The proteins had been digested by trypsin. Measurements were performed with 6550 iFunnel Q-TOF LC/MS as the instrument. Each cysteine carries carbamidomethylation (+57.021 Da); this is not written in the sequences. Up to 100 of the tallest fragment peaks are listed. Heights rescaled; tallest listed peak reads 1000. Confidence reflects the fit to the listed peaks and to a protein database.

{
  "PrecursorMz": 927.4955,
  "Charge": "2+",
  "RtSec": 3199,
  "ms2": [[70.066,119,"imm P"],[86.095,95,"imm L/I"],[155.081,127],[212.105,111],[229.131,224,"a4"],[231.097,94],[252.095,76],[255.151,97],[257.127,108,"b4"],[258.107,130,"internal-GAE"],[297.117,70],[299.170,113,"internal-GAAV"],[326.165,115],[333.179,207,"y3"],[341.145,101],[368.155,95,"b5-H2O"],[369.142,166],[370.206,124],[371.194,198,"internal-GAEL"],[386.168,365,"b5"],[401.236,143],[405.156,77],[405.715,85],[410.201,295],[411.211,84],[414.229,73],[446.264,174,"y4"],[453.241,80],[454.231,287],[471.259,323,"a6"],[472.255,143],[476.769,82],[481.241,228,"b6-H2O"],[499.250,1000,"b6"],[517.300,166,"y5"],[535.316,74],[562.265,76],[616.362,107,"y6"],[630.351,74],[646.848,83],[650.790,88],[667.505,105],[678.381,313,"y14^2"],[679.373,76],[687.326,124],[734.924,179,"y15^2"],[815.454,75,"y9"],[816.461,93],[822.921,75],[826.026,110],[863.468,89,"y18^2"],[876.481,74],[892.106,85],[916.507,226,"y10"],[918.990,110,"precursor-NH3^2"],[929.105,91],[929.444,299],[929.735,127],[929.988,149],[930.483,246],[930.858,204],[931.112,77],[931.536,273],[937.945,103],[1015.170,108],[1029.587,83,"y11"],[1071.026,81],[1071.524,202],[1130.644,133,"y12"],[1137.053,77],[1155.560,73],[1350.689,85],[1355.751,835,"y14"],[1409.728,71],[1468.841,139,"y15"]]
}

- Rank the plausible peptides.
  GAGAELPQTLTGAAVAIADK 0.99

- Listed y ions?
  y3, y4, y5, y6, y9, y10, y11, y12, y14, y15 and y18.